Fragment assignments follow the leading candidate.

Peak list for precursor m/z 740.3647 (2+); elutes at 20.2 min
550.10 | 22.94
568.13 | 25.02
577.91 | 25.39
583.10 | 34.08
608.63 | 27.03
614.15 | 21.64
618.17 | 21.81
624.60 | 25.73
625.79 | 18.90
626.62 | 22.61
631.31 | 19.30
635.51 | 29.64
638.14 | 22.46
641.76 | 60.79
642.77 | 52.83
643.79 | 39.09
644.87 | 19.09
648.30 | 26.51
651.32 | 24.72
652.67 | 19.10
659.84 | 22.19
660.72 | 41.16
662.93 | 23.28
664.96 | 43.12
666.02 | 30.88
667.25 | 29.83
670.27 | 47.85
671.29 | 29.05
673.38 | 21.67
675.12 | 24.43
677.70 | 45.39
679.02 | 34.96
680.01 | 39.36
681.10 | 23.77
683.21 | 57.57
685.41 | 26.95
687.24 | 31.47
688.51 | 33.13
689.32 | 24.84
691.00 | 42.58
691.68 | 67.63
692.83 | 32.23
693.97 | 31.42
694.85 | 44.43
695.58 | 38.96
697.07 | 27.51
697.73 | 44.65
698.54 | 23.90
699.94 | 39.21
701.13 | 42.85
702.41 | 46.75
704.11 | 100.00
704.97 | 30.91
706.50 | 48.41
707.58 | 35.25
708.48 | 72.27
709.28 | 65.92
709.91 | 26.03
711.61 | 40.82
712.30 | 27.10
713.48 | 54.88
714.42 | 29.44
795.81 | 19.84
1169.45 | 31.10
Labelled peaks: 670.27 y6 | 1169.45 y11 | 583.10 y5 or b6
Putative IDs:
  [+57.0215]-GPVTGNNISHANNK (prob. 0.25)
  something unlisted (prob. 0.75)

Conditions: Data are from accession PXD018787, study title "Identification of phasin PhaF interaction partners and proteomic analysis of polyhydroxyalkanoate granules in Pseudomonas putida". Sample from Pseudomonas putida KT2440. Experimental condition: strain: KT2440; material: PHA granules; medium: M63 nitrogen-limited minimal medium with 15 mM sodium octanoate; time: 24 hours; extract: sucrose gradient granule isolation. Protease for the digest: trypsin. Acquisition: CID on LTQ Orbitrap Velos. Fragment masses are of low resolution, good to about 0.5 m/z.